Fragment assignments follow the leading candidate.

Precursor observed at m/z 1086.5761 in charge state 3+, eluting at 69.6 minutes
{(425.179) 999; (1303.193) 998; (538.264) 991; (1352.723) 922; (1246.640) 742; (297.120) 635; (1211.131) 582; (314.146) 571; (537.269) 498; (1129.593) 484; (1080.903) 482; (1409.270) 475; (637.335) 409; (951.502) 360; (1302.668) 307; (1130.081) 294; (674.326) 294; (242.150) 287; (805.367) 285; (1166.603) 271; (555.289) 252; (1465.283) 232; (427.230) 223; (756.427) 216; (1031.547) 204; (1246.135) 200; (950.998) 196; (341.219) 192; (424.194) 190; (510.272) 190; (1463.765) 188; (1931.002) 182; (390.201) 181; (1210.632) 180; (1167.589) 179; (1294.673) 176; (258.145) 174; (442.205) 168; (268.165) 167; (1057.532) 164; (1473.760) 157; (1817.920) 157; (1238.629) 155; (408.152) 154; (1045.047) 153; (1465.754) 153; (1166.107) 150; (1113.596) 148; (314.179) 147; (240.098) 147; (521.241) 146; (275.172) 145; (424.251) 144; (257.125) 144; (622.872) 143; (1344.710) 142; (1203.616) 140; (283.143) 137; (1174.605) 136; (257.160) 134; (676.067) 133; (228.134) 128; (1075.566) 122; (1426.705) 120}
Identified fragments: {"275.172": "y2", "390.201": "y3", "537.269": "y4", "674.326": "y5", "805.367": "y6", "1031.547": "y8", "950.998": "y16(2+)", "1210.632": "y21(2+)", "1246.135": "y22(2+)", "1302.668": "y23(2+)", "314.146": "b3", "442.205": "b4", "555.289": "b5", "257.160": "y2-H2O", "258.145": "y2-NH3", "1463.765": "y26-H2O(2+)", "297.120": "b3-NH3", "424.194": "b4-H2O", "425.179": "b4-NH3", "538.264": "b5-NH3", "637.335": "b6-NH3", "1352.723": "b25-NH3(2+)", "1080.903": "prec-NH3(3+)", "242.150": "int. QL", "257.125": "int. QQ", "341.219": "int. QLV", "427.230": "int. GQQL", "951.502": "y16(2+) iso1"}
Proposed peptides: {"QGQQLVLAYGLADSVRVEIADLIMHFDQK": "strong"}
PTMs: none | Elemental formula: C145H233N39O44S | Mass error: +4.6 ppm | Intensity explained: 54% | Cleavages seen: 13 of 28 | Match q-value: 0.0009 | Protein match: Vitellogenin B (A0A4Y5R7W2) | Protein positions: 1156-1184 | Neutral mass: 3256.706 Da

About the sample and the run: Sample conditions: material: dried whole insect powder. The protease used was trypsin. MS used: Q Exactive HF.